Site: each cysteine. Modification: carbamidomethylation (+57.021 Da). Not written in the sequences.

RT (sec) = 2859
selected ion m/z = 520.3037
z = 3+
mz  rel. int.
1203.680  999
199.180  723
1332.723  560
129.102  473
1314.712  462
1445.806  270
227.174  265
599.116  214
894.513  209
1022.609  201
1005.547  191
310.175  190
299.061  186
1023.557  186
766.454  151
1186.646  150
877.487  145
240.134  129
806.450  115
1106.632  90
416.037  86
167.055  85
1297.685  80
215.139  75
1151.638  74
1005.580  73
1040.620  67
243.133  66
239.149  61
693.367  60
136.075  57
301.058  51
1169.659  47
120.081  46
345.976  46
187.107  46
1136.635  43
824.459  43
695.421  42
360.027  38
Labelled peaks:
mz,ion
310.175,y2
1106.632,y9
1203.680,y10
1332.723,y11
1445.806,y12
227.174,b2
1186.646,y10-NH3
1314.712,y11-H2O
199.180,a2
215.139,internal IE-CO
243.133,internal IE
695.421,internal PSLRQL
136.075,imm Y
Proposed peptide: IIEPSLRQLAQKY (confidence 90%)
Precursor mass error: +0.9 ppm | Matched intensity: 56% | Bond coverage: 5 of 12 | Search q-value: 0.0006 | Protein: Ubiquitin-ribosomal protein eL40 fusion protein (Uba52, P62984) | Location: 77-89 | Species: Mus musculus | Neutral mass: 1557.889 Da | Order taken from the database: S5-Q11, K12-Y13

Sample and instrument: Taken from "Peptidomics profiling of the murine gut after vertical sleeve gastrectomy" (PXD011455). Organism(s): Mus musculus. No digest: the peptides were measured without adding a protease. Measurements were performed with Q Exactive as the instrument.